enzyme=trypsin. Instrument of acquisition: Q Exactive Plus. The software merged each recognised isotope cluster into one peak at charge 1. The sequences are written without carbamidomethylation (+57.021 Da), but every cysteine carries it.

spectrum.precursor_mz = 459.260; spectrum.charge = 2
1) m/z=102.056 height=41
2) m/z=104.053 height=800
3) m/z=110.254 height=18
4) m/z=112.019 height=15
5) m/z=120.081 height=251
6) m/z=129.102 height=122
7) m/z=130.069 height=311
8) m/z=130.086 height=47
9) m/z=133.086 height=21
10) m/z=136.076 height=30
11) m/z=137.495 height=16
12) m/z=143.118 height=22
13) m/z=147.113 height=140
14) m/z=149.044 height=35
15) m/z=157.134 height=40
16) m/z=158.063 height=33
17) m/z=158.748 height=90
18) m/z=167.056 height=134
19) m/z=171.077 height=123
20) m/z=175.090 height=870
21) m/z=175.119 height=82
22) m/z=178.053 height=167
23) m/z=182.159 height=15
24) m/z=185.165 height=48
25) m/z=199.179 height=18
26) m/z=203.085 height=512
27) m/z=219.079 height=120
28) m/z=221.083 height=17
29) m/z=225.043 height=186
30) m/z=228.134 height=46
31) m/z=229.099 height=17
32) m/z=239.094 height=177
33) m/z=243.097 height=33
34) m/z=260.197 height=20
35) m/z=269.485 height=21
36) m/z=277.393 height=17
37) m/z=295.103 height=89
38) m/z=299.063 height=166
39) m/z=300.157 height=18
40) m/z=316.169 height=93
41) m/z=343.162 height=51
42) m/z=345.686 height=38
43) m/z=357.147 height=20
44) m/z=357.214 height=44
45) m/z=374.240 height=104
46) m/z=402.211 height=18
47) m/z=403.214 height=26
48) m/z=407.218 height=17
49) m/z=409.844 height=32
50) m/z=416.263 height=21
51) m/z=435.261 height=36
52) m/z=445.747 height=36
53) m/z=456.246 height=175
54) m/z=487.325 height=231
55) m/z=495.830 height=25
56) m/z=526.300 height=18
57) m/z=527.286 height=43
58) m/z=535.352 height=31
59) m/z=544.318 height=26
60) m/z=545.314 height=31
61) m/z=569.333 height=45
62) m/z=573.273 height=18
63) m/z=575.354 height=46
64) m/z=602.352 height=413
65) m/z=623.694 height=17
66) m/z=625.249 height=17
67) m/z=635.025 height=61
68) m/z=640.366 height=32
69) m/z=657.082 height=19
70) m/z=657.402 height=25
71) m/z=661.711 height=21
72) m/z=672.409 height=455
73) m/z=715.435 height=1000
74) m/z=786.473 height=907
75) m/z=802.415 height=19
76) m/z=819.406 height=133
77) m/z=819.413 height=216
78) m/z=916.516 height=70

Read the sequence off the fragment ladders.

The precursor at m/z 459.260, charge 2+, has a neutral mass of 916.505 Da.

Series: y; read from: C-terminus; start: water plus a proton (19.018):
y1 147.113: +128.095 = K
y2 260.197: +113.084 = L/I
y3 374.240: +114.043 = N
y4 487.325: +113.085 = L/I
y5 602.352: +115.027 = D
y6 715.435: +113.083 = L/I
y7 786.473: +71.038 = A
Whole peptide (MH+) minus the last y ion: 131.04 = M

From the N-terminus, the b series, with one proton (1.007) as its origin:
b2 203.085: +202.078 = a gap that fits A + M, or D + S, or T + T (order open)
b3 316.169: +113.084 = L/I

Match = MALDINIK, mass (calc.) = 916.505 Da. The steps do not tell L from I, so the letters chosen there are not shown by the ladders.

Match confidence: 99%
Fragment matches: 104.053 is Imm-M; 129.102 is y1-H2O; 130.086 is y1-NH3; 147.113 is y1; 175.090 is a2; 203.085 is b2; 228.134 is IN internal; 260.197 is y2; 300.157 is ALD internal; 316.169 is b3; 343.162 is DIN internal; 357.214 is y3-NH3; 374.240 is y3; 456.246 is LDIN internal; 487.325 is y4; 602.352 is y5; 715.435 is y6; 786.473 is y7